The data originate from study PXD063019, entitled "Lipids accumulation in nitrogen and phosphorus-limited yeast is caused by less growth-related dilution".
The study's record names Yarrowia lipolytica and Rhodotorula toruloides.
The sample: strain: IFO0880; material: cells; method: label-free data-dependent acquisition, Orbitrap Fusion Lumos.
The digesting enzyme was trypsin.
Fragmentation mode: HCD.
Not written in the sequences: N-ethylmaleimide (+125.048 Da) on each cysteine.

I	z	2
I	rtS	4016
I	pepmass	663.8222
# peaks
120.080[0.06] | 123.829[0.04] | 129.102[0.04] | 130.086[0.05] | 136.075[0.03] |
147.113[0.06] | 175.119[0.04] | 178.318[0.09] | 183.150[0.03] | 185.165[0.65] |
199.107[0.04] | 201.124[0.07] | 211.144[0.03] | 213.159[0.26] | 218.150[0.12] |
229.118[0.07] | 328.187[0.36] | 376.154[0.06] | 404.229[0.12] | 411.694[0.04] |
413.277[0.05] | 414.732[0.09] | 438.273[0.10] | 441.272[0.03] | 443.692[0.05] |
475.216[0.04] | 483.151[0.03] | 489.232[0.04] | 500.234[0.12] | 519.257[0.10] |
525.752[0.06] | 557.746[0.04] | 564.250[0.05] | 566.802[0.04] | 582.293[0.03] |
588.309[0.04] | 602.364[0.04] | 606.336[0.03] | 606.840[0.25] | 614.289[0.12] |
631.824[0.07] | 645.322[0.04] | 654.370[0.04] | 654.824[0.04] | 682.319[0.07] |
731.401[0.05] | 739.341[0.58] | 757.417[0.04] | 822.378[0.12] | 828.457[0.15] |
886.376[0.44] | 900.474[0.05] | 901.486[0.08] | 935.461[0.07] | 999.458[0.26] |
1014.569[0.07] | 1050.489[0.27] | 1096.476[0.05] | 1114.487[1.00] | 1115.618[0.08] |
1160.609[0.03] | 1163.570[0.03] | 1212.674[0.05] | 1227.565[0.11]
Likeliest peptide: VLDLM[Oxidation]GYDWAK (prob. 99%)
Calculated monoisotopic mass: 1325.6326 Da
Intensity explained: 78%
Bond coverage: 10 of 10
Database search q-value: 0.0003
Neutral mass: 1325.630 Da
Peak annotations:
mz,ion
1114.49,y9
185.17,a2
739.34,y6
886.38,y7
328.19,b3
1050.49,y9-CH4SO
999.46,y8
213.16,b2
822.38,y7-CH4SO
614.29,y10++
500.23,y8++
218.15,y2
404.23,y3
1227.57,y10
519.26,y4
631.82,precursor-CH4SO++
201.12,y2-NH3
682.32,y5
935.46,y8-CH4SO
229.12,internal-LD
147.11,y1
376.15,internal-DLM[Oxidation]
525.75,y9-CH4SO++
413.28,a4
1096.48,y9-H2O
130.09,y1-NH3
443.69,y7++
557.75,y9++
129.10,y1-H2O
588.31,b5
411.69,y7-CH4SO++
654.82,precursor-H2O++
645.32,b6
441.27,b4
136.08,immonium Y
483.15,internal-M[Oxidation]GYD
582.29,y10-CH4SO++
1163.57,y10-CH4SO